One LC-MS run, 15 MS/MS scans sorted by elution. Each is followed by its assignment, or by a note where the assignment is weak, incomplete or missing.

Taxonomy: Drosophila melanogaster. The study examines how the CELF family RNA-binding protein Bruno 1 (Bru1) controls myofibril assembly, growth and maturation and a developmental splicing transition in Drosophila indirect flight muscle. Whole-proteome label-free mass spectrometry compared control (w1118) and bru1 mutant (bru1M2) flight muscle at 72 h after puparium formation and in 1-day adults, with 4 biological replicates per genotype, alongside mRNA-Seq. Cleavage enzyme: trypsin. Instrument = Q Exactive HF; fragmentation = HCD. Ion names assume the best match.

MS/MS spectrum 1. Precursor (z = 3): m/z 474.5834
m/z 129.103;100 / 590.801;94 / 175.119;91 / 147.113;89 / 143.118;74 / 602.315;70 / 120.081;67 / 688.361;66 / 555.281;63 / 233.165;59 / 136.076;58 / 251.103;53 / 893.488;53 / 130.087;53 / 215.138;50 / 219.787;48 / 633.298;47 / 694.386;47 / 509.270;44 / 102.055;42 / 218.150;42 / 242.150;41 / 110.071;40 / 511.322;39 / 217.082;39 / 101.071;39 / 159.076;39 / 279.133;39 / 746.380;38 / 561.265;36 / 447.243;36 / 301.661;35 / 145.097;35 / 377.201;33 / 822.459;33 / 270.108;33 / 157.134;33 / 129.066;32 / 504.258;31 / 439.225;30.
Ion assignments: y1 +K (147.113); y2 +A (218.150); y4 +YQ (509.270); y5 +K(+57.02) (694.386); y7 +AQ (893.488); y7^2+ (447.243); y9^2+ +SE (555.281); y10^2+ +A (590.801); b2 +AG (129.066); b3 +I (242.150); y1-18 (129.103); y1-17 (130.087); a2 (101.071); imm. E (102.055); imm. Y (136.076)
Possible peptides:
1) AGIASEAQK(+57.02)YQAK - 0.90
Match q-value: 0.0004

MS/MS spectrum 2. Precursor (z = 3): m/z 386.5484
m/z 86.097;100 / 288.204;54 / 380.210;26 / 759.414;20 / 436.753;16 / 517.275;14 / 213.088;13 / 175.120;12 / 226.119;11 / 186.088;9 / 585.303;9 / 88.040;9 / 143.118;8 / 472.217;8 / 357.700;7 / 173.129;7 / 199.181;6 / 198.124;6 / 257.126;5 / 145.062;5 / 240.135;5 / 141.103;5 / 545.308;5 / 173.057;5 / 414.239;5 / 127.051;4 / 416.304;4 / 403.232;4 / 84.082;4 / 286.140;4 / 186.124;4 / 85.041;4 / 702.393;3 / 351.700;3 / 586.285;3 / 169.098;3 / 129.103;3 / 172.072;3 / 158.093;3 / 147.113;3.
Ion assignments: y1 +R (175.120); y2 +L (288.204); y3 +D (403.232); y4 +N (517.275); y5 +K(+57.02) (702.393); y5^2+ (351.700); y6 +G (759.414); y6^2+ (380.210); y7^2+ +I (436.753); b2 +DG (173.057); b3 +I (286.140); y1-17 (158.093); a1 (88.040); a2 (145.062); GK(+57.02)ND internal (472.217); imm. L/I (86.097)
Possible peptides:
1) DGIIGK(+57.02)NDLR - 0.90
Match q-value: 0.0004

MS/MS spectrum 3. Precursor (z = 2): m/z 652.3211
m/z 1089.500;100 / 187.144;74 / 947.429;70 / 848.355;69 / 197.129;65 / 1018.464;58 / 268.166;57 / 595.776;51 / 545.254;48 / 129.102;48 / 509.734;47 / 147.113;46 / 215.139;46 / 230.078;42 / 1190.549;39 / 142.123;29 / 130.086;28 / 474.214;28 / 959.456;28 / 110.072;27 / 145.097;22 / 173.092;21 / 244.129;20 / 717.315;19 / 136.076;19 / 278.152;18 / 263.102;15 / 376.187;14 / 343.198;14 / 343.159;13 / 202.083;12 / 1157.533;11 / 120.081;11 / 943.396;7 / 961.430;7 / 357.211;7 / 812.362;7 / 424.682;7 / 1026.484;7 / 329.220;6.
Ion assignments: y1 +K (147.113); y2 +M (278.152); y6 (717.315); y7 +M (848.355); y7^2+ (424.682); y8 +V (947.429); y8^2+ (474.214); y9 +A (1018.464); y9^2+ (509.734); y10 +A (1089.500); y10^2+ (545.254); y11 +T (1190.549); y11^2+ (595.776); b2 +IT (215.139); b4 +AA (357.211); b10 (1026.484); b11 +M (1157.533); y1-18 (129.102); y1-17 (130.086); b2-18 (197.129); b3-18 (268.166); a2 (187.144); a4 (329.220); TA-28 internal (145.097); TA internal (173.092); TAA internal (244.129); TAAV internal (343.198); imm. H (110.072)
Possible peptides:
1) ITAAVMH(+57.02)MGGMK - 0.65
2) ITAAVMHM(+57.02)GGMK - 0.05

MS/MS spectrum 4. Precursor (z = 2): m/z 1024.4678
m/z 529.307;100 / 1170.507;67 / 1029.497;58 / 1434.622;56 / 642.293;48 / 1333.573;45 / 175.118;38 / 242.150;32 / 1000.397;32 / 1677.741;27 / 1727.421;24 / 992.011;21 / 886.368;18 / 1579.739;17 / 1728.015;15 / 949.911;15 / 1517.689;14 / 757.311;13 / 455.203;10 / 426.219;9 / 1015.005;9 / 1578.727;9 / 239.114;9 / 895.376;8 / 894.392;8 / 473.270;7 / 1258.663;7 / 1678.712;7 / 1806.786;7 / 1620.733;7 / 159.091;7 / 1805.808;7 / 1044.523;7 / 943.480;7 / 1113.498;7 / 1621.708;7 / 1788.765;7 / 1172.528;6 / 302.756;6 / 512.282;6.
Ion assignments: y1 +R (175.118); y3 +NH (426.219); y5 +SE (642.293); y6 +D (757.311); y7 +E (886.368); y8 +N (1000.397); y9 +L (1113.498); y10 +G (1170.507); y11 +Y (1333.573); y12 +T (1434.622); y13 +W (1620.733); y14 +G (1677.741); y15 +Q (1805.808); b2 +IQ (242.150); b14 (1621.708); y15-17 (1788.765); y15-18^2+ (894.392); b9-18 (1029.497); imm. W (159.091)
Possible peptides:
1) IQQGWTYGLNEDSENHR picked at isotope +1 - 0.99
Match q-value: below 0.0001

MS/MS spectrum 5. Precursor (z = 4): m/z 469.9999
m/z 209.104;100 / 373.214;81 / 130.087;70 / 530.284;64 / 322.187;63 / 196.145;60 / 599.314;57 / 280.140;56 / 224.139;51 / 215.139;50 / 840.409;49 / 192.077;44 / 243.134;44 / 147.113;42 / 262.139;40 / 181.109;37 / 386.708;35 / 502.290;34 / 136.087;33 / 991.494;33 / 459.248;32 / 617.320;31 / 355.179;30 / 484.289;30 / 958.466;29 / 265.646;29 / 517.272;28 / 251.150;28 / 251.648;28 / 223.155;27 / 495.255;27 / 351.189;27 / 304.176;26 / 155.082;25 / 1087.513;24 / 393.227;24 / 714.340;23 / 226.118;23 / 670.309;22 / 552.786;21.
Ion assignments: y1 +K (147.113); y2 +D (262.139); y3^2+ +V (181.109); y6^2+ +DRL (373.214); y8 +MD (991.494); y9^2+ +L (552.786); y10^2+ +E (617.320); y12^3+ +HI (495.255); b2 +AH (209.104); b3 +A (280.140); b4 +L (393.227); b5 +H (530.284); b5^2+ (265.646); b6^2+ +I (322.187); b7^2+ +E (386.708); y1-17 (130.087); a5 (502.290); IE-28 internal (215.139); LH-28 internal (223.155); IE internal (243.134); LH internal (251.150); HALH internal (459.248); DRLV internal (484.289)
Possible peptides:
1) AHALHIELMDDRLVDK picked at isotope +1 - 0.99
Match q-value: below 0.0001

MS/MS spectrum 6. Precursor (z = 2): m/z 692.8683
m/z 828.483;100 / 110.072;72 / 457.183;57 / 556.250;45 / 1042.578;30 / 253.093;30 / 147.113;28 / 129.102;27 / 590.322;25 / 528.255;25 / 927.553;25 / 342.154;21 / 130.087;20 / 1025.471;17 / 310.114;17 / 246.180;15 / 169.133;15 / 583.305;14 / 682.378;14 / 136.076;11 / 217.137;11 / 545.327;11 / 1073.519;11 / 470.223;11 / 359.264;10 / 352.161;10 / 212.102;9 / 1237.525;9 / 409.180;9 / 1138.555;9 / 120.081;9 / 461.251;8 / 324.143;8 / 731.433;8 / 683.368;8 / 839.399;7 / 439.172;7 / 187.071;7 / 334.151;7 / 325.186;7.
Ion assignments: y1 +K (147.113); y2 +V (246.180); y3 +L (359.264); y5 +GE (545.327); y7 +SV (731.433); y8 +P (828.483); y9 +V (927.553); y10 +D (1042.578); y11^2+ +H (590.322); b3 +FGH (342.154); b4 +D (457.183); b5 +V (556.250); b8 +PSV (839.399); b10 +GE (1025.471); b11 +L (1138.555); y1-18 (129.102); y1-17 (130.087); b3-18 (324.143); b4-18 (439.172); a5 (528.255); prec-18^2+ (683.368); GE internal (187.071); HD internal (253.093); GHD internal (310.114); HDV internal (352.161); GHDV internal (409.180); PSVGE internal (470.223); PSVGEL internal (583.305); imm. H (110.072); imm. F (120.081)
Possible peptides:
1) FGHDVPSVGELVK picked at isotope +1 - 0.99
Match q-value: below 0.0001

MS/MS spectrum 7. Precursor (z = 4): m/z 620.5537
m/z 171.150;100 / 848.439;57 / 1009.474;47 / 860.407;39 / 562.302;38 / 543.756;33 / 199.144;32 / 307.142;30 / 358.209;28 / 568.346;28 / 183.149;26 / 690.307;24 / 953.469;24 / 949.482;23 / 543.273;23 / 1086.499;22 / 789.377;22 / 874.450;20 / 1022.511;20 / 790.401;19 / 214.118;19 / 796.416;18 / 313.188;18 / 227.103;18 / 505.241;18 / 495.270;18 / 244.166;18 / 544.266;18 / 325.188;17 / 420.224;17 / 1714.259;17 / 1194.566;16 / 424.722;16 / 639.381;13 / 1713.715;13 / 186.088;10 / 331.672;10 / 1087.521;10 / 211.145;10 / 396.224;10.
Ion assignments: y2 +C(+57.02)K (307.142); y4 +HV (543.273); y5 +M(+15.99) (690.307); y6 +V (789.377); y7 +A (860.407); y9 +PE (1086.499); y9^2+ (543.756); b2 +VV (199.144); b3 +N (313.188); y7-64 (796.416); y9-64 (1022.511); a2 (171.150); NAPI internal (396.224); PIFH internal (495.270)
Possible peptides:
1) VVNAPIFHVNADDPEAVM(+15.99)HVC(+57.02)K picked at isotope +1 - 0.85
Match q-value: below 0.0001

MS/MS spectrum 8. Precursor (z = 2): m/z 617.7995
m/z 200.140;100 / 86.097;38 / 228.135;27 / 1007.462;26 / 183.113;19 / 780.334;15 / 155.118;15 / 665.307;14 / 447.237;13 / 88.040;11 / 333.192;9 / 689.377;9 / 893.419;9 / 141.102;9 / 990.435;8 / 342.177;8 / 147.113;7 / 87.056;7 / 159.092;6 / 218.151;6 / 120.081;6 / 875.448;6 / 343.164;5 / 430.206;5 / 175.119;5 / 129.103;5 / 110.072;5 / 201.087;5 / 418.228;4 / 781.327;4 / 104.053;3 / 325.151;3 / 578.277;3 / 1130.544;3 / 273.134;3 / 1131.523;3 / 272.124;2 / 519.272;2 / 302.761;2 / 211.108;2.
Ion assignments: y1 +K (147.113); y2 +W (333.192); y3 +N (447.237); y4 +M (578.277); y5 +S (665.307); y6 +N(+0.98) (780.334); y7 +L (893.419); y8 +N (1007.462); b2 +NI (228.135); b3 +N (342.177); y1-18 (129.103); y3-17 (430.206); y8-17 (990.435); b2-17 (211.108); b3-17 (325.151); a1 (87.056); a2 (200.140); NLN(+0.98) internal (343.164); imm. L/I (86.097); imm. M (104.053); imm. W (159.092)
Possible peptides:
1) NINLN(+0.98)SMNWK - 0.99
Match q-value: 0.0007

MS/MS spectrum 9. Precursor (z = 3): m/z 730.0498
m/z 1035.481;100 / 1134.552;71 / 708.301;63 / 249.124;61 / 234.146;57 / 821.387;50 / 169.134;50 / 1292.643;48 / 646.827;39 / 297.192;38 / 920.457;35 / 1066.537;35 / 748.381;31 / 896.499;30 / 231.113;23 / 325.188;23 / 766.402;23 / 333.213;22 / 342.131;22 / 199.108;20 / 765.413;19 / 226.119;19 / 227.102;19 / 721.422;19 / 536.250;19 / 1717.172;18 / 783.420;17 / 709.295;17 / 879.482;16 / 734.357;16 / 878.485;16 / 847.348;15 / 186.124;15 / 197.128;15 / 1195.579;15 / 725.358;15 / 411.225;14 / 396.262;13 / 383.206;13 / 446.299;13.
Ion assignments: y2 +SK (234.146); y3 +V (333.213); y4 +L (446.299); y6 +FQ (721.422); y9 +DET (1066.537); y10 +E (1195.579); y11 +P (1292.643); y11^2+ (646.827); b6 (783.420); b7 +L (896.499); b12^2+ (734.357); b6-18 (765.413); b6-17 (766.402); b6-18^2+ (383.206); b7-18 (878.485); b7-17 (879.482); b12-18^2+ (725.358); a2 (249.124); PE-28 internal (199.108); PE internal (227.102); PED internal (342.131)
Possible peptides:
1) EFALK(+57.02)HLPEDETFQLVSK - 0.25
2) EFALKH(+57.02)LPEDETFQLVSK - 0.10

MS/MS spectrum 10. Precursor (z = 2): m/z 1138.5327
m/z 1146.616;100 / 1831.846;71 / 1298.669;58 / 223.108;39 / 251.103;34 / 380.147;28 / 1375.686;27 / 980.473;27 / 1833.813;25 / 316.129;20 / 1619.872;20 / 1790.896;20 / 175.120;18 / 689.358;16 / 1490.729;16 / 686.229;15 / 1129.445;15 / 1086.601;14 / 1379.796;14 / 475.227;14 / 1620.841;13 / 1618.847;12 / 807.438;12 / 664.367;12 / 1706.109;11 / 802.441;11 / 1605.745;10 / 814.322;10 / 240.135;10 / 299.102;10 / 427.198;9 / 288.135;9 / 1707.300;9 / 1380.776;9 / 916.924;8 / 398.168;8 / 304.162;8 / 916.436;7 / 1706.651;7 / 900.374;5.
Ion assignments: y1 +R (175.120); y2 +E (304.162); y6 (807.438); y9 +PIE (1146.616); y12 +GGD (1375.686); y13 +D (1490.729); y14 +D (1605.745); y16 +PE (1831.846); y17^2+ +K (980.473); b2 +WE (316.129); b7 (900.374); b10 +GGD (1129.445); b3-17 (427.198); a2 (288.135)
Possible peptides:
1) WEKPEDDGGDPIEQYLVER picked at isotope +1 - 0.99
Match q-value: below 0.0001

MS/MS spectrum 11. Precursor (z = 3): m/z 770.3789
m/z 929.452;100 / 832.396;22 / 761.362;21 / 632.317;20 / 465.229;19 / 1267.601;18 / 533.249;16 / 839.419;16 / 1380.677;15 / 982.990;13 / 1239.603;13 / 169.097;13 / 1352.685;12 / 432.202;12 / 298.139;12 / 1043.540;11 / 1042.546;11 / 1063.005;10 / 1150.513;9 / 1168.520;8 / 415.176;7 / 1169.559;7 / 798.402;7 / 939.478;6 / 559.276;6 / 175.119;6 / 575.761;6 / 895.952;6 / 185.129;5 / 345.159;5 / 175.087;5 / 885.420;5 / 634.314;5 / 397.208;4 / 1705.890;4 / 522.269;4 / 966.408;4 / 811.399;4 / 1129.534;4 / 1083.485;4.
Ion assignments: y1 +R (175.119); y3 +PC(+57.02) (432.202); y4 +T (533.249); y6 +EV (761.362); y7 +A (832.396); y8 +P (929.452); y8^2+ (465.229); y9 +L (1042.546); y16^2+ (839.419); y17^2+ +L (895.952); y18^2+ +S (939.478); y19^2+ +S (982.990); y20^2+ +C(+57.02) (1063.005); b2 +LA (185.129); b3 +C(+57.02) (345.159); b12 (1168.520); b13 +V (1267.601); b14 +L (1380.677); y3-17 (415.176); b12-18 (1150.513); a13 (1239.603); a14 (1352.685); PA internal (169.097); PAE internal (298.139); PAEV internal (397.208); y9 iso1 (1043.540)
Possible peptides:
1) LAC(+57.02)SSLGGLEASVLPAEVTPC(+57.02)R + a sodium ion in place of a proton (+21.982 Da) (site open) - 0.90

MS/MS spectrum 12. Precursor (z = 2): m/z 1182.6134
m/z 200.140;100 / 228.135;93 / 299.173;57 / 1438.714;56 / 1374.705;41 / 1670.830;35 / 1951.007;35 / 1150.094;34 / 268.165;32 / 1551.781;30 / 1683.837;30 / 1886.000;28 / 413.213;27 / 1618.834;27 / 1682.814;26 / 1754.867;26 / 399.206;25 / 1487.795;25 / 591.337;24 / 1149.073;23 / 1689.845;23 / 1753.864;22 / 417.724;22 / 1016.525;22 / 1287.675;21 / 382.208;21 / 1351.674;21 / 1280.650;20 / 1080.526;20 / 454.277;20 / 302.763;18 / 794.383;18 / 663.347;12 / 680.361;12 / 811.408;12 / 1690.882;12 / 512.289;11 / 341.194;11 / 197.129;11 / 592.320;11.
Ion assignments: y3 +GHK (341.194); y4 +L (454.277); y5 +H (591.337); y9 (1080.526); y11 +SI (1280.650); y12 +A (1351.674); y13 +S (1438.714); y14 +I (1551.781); y15 +M (1682.814); y16 +A (1753.864); b2 +NI (228.135); b3 +A (299.173); b4 +N (413.213); b7 +PVA (680.361); b8 +M (811.408); y9-64 (1016.525); y12-64 (1287.675); y13-64 (1374.705); y14-64 (1487.795); y15-64 (1618.834); y18-64 (1886.000); b6-17 (592.320); b7-17 (663.347); b8-17 (794.383); b17-17 (1754.867); a2 (200.140); PV internal (197.129); PVA internal (268.165); ANPV internal (382.208); PVAM internal (399.206); PVAMI internal (512.289)
Possible peptides:
1) NIANPVAMISASIDM(+15.99)LNHLGHK picked at isotope +2 - 0.99
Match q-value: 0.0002

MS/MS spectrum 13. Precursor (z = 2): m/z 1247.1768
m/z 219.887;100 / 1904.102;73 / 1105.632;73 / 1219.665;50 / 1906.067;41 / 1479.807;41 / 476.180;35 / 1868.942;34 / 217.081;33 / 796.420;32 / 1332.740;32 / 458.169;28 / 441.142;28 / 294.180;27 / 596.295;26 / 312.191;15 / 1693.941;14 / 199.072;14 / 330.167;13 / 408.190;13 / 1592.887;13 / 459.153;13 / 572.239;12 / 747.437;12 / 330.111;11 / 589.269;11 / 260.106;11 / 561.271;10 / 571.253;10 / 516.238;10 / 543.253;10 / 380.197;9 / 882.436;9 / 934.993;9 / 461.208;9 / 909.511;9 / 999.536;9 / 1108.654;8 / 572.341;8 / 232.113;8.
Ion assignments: y5 (596.295); y7 +TV (796.420); y8 +L (909.511); y10 +PV (1105.632); y11 +N (1219.665); y12 +I (1332.740); y13 +F (1479.807); y14 +I (1592.887); y15 +T (1693.941); y17 +PL (1904.102); b2 +QM (260.106); b4 +SE (476.180); b5 +L (589.269); b3-17 (330.111); b4-18 (458.169); b4-17 (459.153); b5-18 (571.253); b5-17 (572.239); b8-18 (882.436); a2 (232.113); a5 (561.271); SE-18 internal (199.072); SE internal (217.081); PLT-18 internal (294.180); PLT internal (312.191); SEL internal (330.167); MSEL internal (461.208); PLTIF internal (572.341)
Possible peptides:
1) QMSELPLTIFINPVLTVTNYAK picked at isotope +1 - 0.99
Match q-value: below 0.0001

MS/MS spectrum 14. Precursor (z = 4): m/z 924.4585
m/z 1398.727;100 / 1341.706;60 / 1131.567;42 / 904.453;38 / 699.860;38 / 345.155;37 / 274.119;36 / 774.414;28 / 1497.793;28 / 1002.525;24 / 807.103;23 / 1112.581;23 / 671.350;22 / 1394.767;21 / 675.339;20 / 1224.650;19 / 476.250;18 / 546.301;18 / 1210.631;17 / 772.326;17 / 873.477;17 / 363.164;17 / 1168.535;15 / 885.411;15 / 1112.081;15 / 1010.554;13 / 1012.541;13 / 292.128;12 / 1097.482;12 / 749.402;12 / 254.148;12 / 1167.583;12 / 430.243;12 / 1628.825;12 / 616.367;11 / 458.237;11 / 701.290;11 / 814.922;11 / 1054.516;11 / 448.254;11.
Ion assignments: y4 (546.301); y5 +E (675.339); y6 +V (774.414); y7 +V (873.477); y8 +E (1002.525); y9 +E (1131.567); y11 +PI (1341.706); y11^2+ (671.350); y12 +G (1398.727); y12^2+ (699.860); y13 +V (1497.793); y13^2+ (749.402); y14 +M (1628.825); y14^2+ (814.922); y21^2+ (1224.650); b3 +GFS (292.128); b4 +A (363.164); b5 +I (476.250); b3-18 (274.119); b4-18 (345.155); b5-18 (458.237); a5 (448.254); VGP internal (254.148)
Possible peptides:
1) GFSAILAGDYDHLPEVAFYMVGPIEEVVEK(+57.02)ADR - 0.35

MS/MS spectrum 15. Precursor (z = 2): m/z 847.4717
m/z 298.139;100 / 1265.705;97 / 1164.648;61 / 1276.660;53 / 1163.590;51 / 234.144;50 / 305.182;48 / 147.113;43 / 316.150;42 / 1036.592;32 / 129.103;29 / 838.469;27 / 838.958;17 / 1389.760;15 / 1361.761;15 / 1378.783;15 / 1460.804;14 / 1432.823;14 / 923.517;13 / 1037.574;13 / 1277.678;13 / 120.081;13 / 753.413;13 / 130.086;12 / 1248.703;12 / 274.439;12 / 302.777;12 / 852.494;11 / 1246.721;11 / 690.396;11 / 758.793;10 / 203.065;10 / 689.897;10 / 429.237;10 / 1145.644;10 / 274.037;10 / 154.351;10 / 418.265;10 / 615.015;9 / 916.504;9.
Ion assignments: y1 +K (147.113); y2 +S (234.144); y3 +A (305.182); y4 +I (418.265); y7 +AE(+21.98)L (753.413); y9 +AV (923.517); y10 +L (1036.592); y12 +GA (1164.648); y13 +T (1265.705); y14 +L (1378.783); y14^2+ (689.897); b2 +DS (203.065); b3 +L (316.150); b4 +L (429.237); b12 (1163.590); b13 +L (1276.660); b14 +I (1389.760); b15 +A (1460.804); y1-18 (129.103); y1-17 (130.086); y14-17 (1361.761); b3-18 (298.139); prec-18^2+ (838.469); prec-17^2+ (838.958); y14^2+ iso1 (690.396)
Possible peptides:
1) DSLLTGALAVAELIASK + a sodium ion in place of a proton (+21.982 Da) (site open) - 0.90